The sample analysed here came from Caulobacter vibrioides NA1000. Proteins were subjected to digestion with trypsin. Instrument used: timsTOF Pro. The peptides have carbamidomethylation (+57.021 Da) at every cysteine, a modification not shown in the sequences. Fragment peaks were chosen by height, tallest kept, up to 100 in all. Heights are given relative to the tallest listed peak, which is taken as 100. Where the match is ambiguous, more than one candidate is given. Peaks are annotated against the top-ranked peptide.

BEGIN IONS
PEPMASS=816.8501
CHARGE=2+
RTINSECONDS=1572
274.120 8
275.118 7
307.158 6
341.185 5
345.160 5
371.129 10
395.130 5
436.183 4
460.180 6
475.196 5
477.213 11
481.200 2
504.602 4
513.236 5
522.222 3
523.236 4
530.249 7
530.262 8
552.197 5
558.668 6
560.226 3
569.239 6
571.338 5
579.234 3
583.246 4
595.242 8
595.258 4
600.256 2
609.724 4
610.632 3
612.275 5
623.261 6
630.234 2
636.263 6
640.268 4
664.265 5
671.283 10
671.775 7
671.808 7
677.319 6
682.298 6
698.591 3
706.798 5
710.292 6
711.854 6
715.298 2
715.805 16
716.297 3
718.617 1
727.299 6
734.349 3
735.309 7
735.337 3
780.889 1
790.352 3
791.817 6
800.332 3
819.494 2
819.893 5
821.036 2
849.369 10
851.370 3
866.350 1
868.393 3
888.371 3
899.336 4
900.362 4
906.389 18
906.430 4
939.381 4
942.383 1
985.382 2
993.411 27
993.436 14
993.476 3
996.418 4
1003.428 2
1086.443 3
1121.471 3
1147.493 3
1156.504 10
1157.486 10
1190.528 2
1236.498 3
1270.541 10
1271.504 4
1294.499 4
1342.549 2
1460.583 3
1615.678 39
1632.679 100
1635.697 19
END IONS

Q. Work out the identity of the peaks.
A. 274.120 = b3-H2O, 345.160 = b4-H2O, 436.183 = internal SANY, 460.180 = b5-NH3, 477.213 = b5, 530.249 = y4, 612.275 = a6, 640.268 = b6, 664.265 = b13++, 671.283 = y12++, 677.319 = y5, 710.292 = b7-NH3, 727.299 = b7, 734.349 = y6, 849.369 = y7, 888.371 = y8-H2O, 899.336 = b9, 906.389 = y8, 993.411 = y9, 1156.504 = y10, 1270.541 = y11, 1632.679 = prec

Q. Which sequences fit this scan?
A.
1. GFSANYSGDGFSHMR (firm, 99%)

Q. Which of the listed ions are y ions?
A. y4, y5, y6, y7, y8, y9, y10, y11 and y12.